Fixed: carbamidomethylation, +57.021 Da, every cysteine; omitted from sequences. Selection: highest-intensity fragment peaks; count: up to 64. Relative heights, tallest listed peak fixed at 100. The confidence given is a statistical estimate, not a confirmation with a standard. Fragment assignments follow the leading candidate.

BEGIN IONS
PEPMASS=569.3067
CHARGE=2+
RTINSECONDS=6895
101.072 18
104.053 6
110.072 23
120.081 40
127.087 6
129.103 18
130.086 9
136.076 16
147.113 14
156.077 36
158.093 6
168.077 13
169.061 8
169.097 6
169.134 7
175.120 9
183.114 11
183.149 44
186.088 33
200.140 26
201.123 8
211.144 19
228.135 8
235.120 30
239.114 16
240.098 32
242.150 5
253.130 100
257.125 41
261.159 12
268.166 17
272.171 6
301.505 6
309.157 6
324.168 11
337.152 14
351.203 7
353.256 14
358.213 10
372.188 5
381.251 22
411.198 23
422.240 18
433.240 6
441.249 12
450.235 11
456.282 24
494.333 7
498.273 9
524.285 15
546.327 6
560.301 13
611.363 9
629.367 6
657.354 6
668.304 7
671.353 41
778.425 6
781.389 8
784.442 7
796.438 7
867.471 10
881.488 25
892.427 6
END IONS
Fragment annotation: a1 at 101.07, Imm-H at 110.07, Imm-F at 120.08, y1 at 156.08, a2 at 158.09, b2-18 at 168.08, b2-17 at 169.06, internal-AP at 169.10, internal-LS-18 at 183.11, internal-PI-28 at 183.15, b2 at 186.09, internal-LS at 201.12, internal-PI at 211.14, y2-18 at 235.12, b3-18 at 239.11, b3-17 at 240.10, y2 at 253.13, b3 at 257.13, internal-IF at 261.16, y3 at 324.17, b4-17 at 337.15, internal-PIF at 358.21, y4 at 411.20, y8^2 at 441.25, b5-17 at 450.24, y5 at 524.29, prec-18^2 at 560.30, internal-PIFLSA at 629.37, y6 at 671.35, y7 at 784.44, b8-18 at 796.44, b9-18 at 867.47, y8 at 881.49
Rank 1: QGAPIFLSAPH (very high)
Modifications: none
Elemental formula: C53H80N14O14
Share of listed intensity explained: 69%
From protein: Scavenger receptor class B member 2 (SCARB2, E1BRR6)
Residues: 334-344
Taxon: Gallus gallus
Specificity: one end was not made by the enzyme
Residues the ladder does not order: Q1-G2

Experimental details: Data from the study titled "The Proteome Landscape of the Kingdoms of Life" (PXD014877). Sample details: organism: Gallus gallus; fraction: high-pH fraction 7. Digestion of the proteins employed trypsin. The peptide ions were fragmented by HCD; the mass spectrometer was Q Exactive.